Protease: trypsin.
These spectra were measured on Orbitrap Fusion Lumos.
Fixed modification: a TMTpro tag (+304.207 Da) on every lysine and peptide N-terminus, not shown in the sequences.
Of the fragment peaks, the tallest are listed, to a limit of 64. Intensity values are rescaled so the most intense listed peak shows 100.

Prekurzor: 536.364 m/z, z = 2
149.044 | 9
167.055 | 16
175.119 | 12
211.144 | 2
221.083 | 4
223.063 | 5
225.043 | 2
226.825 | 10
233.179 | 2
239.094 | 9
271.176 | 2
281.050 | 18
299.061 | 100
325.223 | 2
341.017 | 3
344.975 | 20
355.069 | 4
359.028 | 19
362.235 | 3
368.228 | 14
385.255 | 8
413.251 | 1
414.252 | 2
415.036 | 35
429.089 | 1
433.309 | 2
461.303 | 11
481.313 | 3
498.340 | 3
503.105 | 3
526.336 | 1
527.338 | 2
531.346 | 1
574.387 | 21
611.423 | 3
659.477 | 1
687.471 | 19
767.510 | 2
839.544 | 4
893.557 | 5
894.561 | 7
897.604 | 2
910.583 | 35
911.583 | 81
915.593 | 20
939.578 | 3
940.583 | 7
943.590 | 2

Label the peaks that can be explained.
{"175.119": "y1 +R", "385.255": "y3 +PL", "498.340": "y4 +L", "611.423": "y5 +I", "362.235": "b1 +G", "461.303": "b2 +V", "574.387": "b3 +I", "687.471": "b4 +L", "897.604": "b6 +PL", "271.176": "y2-NH3", "368.228": "y3-NH3", "481.313": "y4-NH3", "433.309": "a2", "659.477": "a4"}

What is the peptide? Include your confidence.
{"GVILPLR": 0.99}

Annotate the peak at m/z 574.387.
m/z 574.387 = b3; the first 3 residues (GVI), charge 1+.

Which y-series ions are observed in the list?
y1, y3, y4 and y5.

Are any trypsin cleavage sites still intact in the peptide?
There are none.

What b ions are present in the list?
b1, b2, b3, b4 and b6.